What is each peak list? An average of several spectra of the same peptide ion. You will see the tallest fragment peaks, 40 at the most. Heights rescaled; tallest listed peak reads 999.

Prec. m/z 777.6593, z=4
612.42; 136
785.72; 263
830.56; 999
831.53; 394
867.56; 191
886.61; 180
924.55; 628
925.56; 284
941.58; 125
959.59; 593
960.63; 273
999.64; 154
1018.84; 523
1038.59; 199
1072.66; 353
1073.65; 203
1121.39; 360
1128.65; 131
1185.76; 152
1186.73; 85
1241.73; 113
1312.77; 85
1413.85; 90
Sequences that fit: {"AHASMLAGQGLITATDRDIILEGLDQIER": "high"}
Modifications: none
Theoretical neutral mass: 3106.6081 Da
Share of listed intensity explained: 85%
Residues whose order the peaks leave open: A1-Q9, L11-D16, D18-I19, G23-R29
Annotated peaks:
- 785.72: y13++
- 830.56: y7
- 831.53: y7 M+1
- 867.56: b9
- 924.55: b10
- 925.56: b10 M+1
- 941.58: y8-H2O
- 959.59: y8
- 960.63: y8 M+1
- 1018.84: b20++
- 1072.66: y9
- 1073.65: y9 M+1
- 1121.39: y20++
- 1185.76: y10
- 1186.73: y10 M+1
- 1413.85: y12

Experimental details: Sampled organism(s): Zea mays. Fragmented using HCD. Fragment m/z values are accurate only to about 0.5.